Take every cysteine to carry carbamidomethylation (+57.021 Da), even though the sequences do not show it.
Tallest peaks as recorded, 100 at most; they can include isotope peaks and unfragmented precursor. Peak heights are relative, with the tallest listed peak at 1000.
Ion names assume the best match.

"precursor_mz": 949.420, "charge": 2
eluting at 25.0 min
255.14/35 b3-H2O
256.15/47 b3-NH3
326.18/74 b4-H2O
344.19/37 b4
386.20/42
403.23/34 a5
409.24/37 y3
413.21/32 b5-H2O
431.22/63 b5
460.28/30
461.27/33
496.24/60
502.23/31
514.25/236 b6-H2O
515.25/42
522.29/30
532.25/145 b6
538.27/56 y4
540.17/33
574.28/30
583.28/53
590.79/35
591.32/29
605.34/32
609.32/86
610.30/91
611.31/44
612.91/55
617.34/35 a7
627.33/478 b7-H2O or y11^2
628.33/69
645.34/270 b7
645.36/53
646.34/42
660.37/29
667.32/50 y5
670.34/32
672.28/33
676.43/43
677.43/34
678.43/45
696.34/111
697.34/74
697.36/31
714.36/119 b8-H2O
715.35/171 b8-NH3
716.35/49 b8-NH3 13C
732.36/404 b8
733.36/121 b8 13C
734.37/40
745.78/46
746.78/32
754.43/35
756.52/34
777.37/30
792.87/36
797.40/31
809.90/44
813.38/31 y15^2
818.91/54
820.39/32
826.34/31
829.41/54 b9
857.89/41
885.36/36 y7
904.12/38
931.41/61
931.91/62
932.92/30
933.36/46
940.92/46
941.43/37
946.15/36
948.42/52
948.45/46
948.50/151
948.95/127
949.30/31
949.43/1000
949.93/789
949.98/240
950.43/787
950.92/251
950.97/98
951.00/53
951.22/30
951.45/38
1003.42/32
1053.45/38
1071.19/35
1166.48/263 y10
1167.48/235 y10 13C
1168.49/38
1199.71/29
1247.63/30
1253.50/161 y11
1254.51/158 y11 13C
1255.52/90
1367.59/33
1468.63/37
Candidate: NASASTISPPSSMEEDKF (fairly confident)
Elemental formula: C79H124N20O32S; Share of listed intensity explained: 35%; Cleavages seen: 11 of 17; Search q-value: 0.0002; Stretches of unproven order: N1-S3, P10-S11, S12-M13, D16-F18

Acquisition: Organism(s): Homo sapiens. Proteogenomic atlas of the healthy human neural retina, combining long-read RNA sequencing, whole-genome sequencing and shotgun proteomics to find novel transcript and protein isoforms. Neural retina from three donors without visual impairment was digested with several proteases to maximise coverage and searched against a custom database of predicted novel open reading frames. Recorded for this sample: material: neural retina; clinical group: healthy (no visual impairment). For digestion, chymotrypsin was used. Recorded on timsTOF Pro 2. Expect fragment mass errors of up to 0.5 m/z.